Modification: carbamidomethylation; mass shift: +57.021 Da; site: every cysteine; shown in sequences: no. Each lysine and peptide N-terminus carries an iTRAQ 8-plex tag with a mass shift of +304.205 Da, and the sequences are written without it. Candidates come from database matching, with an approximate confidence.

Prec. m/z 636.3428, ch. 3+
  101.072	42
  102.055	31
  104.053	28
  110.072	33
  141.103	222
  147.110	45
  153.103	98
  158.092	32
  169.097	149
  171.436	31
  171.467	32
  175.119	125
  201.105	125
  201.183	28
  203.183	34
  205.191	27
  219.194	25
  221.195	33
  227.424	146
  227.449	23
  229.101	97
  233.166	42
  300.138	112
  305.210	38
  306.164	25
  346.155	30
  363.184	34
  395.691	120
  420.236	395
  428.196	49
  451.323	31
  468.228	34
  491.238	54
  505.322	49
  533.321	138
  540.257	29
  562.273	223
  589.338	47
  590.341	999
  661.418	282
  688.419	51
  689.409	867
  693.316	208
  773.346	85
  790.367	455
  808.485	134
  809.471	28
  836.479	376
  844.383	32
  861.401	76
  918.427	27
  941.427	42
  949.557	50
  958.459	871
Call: DLGVFIPAPMAQGMR [99%]
Modifications: only the fixed ones | Mass error: -2.4 ppm | Bonds covered: 14 of 14 | Precursor neutral mass: 1906.007 Da
Peak identities:
101.072,imm Q
104.053,imm M
141.103,internal PA-CO
158.092,y_1-NH3+
169.097,internal PA
175.119,y_1+
201.105,internal PM-CO
229.101,internal PM
300.138,internal APM
305.210,whole tag
306.164,y_2+
346.155,y_3-NH3+
363.184,y_3+
395.691,y_7++
420.236,b_1+
428.196,internal PMAQ
468.228,internal PAPMA
491.238,y_4+
505.322,a_2+
533.321,b_2+
562.273,y_5+
590.341,b_3+
661.418,a_4+
689.409,b_4+
693.316,y_6+
773.346,y_7-NH3+
790.367,y_7+
808.485,a_5+
836.479,b_5+
844.383,y_8-NH3+
861.401,y_8+
941.427,y_9-NH3+
949.557,b_6+
958.459,y_9+

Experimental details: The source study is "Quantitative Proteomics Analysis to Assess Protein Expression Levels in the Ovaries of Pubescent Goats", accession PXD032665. Species: Capra hircus. Sample details: strain: Anhui white goat; material: ovary; itraq mix: prepubertal and pubertal ovaries. The proteins were cleaved with trypsin. Instrument used: Q Exactive HF.